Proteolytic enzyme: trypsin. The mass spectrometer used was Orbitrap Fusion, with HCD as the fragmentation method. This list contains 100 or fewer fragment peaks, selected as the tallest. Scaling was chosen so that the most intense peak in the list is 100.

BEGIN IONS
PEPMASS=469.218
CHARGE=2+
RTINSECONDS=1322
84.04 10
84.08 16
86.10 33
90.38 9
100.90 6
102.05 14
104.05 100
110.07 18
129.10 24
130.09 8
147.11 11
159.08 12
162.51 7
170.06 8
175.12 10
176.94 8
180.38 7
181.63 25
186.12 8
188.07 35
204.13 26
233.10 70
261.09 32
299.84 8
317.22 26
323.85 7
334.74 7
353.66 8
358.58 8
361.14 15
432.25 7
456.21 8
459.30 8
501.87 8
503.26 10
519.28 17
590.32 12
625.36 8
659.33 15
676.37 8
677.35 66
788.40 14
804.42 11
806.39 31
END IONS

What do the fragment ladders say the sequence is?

Precursor (2+) at m/z 469.218: neutral mass 936.421 Da.

Stepping through the y ions from the C-terminus, beginning from water plus a proton (19.018):
y1 147.11: +128.09 = K
y2 204.13: +57.02 = G
y3 317.22: +113.09 = L/I
y4 432.25: +115.03 = D
y5 519.28: +87.03 = S
y6 590.32: +71.04 = A
y7 677.35: +87.03 = S
y8 806.39: +129.04 = E
From the end of the y ladder to the whole peptide (MH+): 131.04 = M

For the matched peptide, MESASDLGK, the calculated mass is 936.422 Da. Telling L from I takes more than these masses.

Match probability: 99%
Peak identities:
84.04  imm E-18
84.08  imm K-17
86.10  imm L/I
102.05  imm E
104.05  imm M
129.10  y_1-18
130.09  y_1-17
147.11  y_1
159.08  SA internal
204.13  y_2
233.10  a_2
261.09  b_2
317.22  y_3
361.14  SASD internal
432.25  y_4
519.28  y_5
590.32  y_6
659.33  y_7-18
677.35  y_7
806.39  y_8